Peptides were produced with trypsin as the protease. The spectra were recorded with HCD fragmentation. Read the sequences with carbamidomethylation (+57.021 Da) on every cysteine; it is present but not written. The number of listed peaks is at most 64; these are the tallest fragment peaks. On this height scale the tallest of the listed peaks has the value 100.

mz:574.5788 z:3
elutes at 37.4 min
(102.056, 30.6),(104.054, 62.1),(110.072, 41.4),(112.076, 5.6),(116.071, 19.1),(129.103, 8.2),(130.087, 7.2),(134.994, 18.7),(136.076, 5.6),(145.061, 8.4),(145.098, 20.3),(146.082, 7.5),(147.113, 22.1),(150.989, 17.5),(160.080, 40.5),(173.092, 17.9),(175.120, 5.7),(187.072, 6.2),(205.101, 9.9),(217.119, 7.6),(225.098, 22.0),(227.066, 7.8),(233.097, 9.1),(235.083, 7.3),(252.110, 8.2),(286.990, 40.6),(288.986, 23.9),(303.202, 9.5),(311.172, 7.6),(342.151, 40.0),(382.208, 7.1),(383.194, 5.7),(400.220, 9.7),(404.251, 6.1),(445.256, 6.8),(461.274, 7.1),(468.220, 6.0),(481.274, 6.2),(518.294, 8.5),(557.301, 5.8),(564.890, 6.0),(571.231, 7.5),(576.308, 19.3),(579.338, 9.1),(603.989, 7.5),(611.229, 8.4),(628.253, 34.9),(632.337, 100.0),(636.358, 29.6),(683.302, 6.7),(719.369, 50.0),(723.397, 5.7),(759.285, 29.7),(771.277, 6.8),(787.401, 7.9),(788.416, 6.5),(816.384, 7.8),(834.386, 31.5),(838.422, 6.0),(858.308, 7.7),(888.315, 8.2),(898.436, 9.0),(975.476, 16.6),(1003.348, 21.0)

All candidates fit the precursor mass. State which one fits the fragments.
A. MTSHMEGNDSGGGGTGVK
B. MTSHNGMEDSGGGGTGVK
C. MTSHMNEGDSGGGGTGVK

The peptide is MTSHNGMEDSGGGGTGVK (B).

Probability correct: 99%
Annotation: y1 (147.11), y3 (303.20), y4 (404.25), y5 (461.27), y6 (518.29), y8 (632.34), y9 (719.37), y10 (834.39), b2 (233.10), b5 (571.23), b6 (628.25), b7 (759.29), b9 (1003.35), y1-H2O (129.10), y1-NH3 (130.09), y7-H2O (557.30), y10-H2O (816.38), b6-NH3 (611.23), a2 (205.10), int(SG) (145.06), int(SH) (225.10), int(HN) (252.11), imm(E) (102.06), imm(M) (104.05), imm(H) (110.07)